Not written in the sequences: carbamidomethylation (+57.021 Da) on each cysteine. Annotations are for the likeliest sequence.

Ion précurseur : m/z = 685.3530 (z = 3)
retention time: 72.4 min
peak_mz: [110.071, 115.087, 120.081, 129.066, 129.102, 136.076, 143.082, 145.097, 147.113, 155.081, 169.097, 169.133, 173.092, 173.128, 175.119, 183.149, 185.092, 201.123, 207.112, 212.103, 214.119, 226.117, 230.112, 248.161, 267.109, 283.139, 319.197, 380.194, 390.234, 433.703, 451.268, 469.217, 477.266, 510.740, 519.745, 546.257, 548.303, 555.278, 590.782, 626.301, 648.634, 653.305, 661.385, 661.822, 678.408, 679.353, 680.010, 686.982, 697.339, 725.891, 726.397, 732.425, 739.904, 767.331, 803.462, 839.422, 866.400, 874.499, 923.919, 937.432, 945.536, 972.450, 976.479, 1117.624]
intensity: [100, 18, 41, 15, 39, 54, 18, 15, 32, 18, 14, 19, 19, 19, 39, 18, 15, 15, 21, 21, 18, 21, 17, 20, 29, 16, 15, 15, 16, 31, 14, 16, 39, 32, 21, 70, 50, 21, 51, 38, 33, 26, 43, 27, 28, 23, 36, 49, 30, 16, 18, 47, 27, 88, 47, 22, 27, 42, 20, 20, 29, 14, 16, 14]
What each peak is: 110.071 -> imm H | 767.331 -> b7 | 546.257 -> b11-H2O 2+ | 590.782 -> b12 2+ | 548.303 -> y6 | 803.462 -> y9 | 732.425 -> y8 | 661.385 -> y7 | 874.499 -> y10 | 129.102 -> y1-H2O | 477.266 -> y5 | 626.301 -> b13 2+ | 510.740 -> b10-H2O 2+ | 147.113 -> y1 | 433.703 -> b8 2+ | 697.339 -> b15 2+ | 267.109 -> b2 | 945.536 -> y11 | 661.822 -> b14 2+ | 866.400 -> b8 | 653.305 -> b14-NH3 2+ | 679.353 -> parent-H2O 3+ | 519.745 -> b10 2+ | 212.103 -> internal ASA-H2O | 248.161 -> y2 | 937.432 -> b9 | 173.128 -> internal IS-CO | 173.092 -> internal AT | 143.082 -> internal AA | 115.087 -> internal AA-CO | 155.081 -> internal AT-H2O | 214.119 -> internal NV | 230.112 -> internal ASA | 390.234 -> y4 | 469.217 -> b9 2+ | 145.097 -> internal AT-CO | 319.197 -> y3 | 380.194 -> b3 | 201.123 -> internal IS | 1117.624 -> y13
Top hit: HEISEGNVATAAAAALASAATK, 99%
Elemental formula: C86H144N26O32; Theoretical neutral mass: 2053.0440 Da; Precursor error: -3.3 ppm; Intensity explained: 68%; Bond coverage: 17 of 21; Protein match: SWI/SNF complex subunit SMARCC1 (SMARCC1, Q92922); Position in protein: 859-880; Species: Homo sapiens; Precursor neutral mass: 2053.037 Da; Peptide ends: one end was not made by the enzyme; Order not shown by the fragments: H1-E2, S4-N7

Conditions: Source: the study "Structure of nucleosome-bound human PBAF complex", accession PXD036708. Taxon: Homo sapiens. Sample conditions: strain: Expi293F; material: purified recombinant PBAF complex bound to acetylated nucleosome; treatment: DSS cross-linking with ADP-BeF3. The peptides result from digestion with trypsin. Mass spectrometer: Q Exactive. Fragmentation method: HCD.